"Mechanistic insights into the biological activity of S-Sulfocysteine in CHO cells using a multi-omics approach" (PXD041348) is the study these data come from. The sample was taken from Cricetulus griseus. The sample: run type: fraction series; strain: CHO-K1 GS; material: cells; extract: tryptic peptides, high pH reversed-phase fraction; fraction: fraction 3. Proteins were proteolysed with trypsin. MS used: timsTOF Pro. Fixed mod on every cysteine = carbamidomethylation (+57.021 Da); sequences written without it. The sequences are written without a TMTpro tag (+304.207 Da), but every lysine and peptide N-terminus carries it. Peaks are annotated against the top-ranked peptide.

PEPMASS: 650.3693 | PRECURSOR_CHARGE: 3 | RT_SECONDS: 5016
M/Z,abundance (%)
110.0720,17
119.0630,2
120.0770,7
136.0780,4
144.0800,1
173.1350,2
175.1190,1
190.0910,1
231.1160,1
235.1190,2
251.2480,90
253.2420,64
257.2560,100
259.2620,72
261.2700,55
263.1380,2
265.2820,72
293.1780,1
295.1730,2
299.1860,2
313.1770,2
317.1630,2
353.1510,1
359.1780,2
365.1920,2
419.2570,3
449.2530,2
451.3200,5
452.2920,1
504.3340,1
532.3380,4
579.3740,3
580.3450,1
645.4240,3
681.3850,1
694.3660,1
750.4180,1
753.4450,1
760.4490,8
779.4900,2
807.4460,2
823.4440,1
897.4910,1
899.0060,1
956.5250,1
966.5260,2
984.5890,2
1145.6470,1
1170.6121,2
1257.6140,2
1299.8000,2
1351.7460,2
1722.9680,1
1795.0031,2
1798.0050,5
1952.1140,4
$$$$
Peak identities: 110.0720 is H immonium, 419.2570 is b1, 449.2530 is b5²⁺, 451.3200 is y1, 532.3380 is b2, 579.3740 is y2, 645.4240 is b3, 760.4490 is b4, 779.4900 is y4, 966.5260 is b6-H2O, 1170.6121 is b8
Proposed sequence: NIIDHSADSLQK
Confidence in the match: 90%
Mods: only the fixed ones
Formula: C72[13C]14H143N19[15N]4O27
Monoisotopic mass: 1948.0875 Da
Precursor mass error: -0.7 ppm
Bonds covered: 8 of 11
Observed mass: 1948.086 Da